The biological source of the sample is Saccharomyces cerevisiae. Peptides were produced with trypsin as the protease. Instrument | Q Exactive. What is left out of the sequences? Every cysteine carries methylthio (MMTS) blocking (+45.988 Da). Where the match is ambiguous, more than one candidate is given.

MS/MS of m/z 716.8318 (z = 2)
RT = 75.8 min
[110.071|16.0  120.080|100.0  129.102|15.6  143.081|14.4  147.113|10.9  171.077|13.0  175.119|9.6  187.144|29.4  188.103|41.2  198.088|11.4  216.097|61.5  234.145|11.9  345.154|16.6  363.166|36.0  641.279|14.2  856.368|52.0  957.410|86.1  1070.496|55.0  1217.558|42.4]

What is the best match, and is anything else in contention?
NTFLTSQYDQ[+0.9840]SK
Match confidence: 95%

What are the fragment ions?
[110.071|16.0 [n/a]  120.080|100.0 [immonium F]  129.102|15.6 [y1-H2O]  143.081|14.4 [n/a]  147.113|10.9 [y1]  171.077|13.0 [n/a]  175.119|9.6 [n/a]  187.144|29.4 [n/a]  188.103|41.2 [a2]  198.088|11.4 [b2-H2O]  216.097|61.5 [b2]  234.145|11.9 [y2]  345.154|16.6 [b3-H2O]  363.166|36.0 [b3]  641.279|14.2 [y5]  856.368|52.0 [y7]  957.410|86.1 [y8]  1070.496|55.0 [b9]  1217.558|42.4 [y10]]